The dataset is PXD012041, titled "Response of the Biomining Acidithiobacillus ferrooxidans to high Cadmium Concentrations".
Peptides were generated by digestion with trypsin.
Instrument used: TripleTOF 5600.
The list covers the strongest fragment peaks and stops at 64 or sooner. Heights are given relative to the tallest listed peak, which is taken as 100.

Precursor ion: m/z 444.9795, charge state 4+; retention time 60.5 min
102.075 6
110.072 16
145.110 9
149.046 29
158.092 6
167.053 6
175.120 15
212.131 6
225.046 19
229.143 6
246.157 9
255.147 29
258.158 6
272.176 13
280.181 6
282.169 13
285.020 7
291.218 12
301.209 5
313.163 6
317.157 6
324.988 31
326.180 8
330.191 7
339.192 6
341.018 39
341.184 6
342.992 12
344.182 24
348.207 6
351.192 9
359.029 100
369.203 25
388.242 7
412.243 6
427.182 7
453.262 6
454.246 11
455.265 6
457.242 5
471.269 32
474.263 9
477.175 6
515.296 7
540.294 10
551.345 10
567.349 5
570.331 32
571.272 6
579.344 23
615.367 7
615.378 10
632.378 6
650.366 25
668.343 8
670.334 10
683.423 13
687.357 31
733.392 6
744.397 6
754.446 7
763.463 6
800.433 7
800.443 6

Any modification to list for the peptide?
Yes, namely an iTRAQ 4-plex tag on the N-terminus.

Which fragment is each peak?
175.12 y1+
540.29 y4+
668.34 y5+
301.21 b1+
515.30 b3+
258.16 b3++
687.36 b5+
344.18 b5++
800.44 b6+
158.09 y1-NH3+
670.33 b5-NH3+
110.07 imm. H
145.11 intact tag

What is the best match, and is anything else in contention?
[iTRAQ4plex]-RVDGDLPDPQDLHR
Reliability: confident

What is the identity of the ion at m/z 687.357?
The peak at m/z 687.357 is b5+: the first 5 residues (RVDGD), charge 1+.

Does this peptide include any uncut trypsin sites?
Missed after R1; count 1.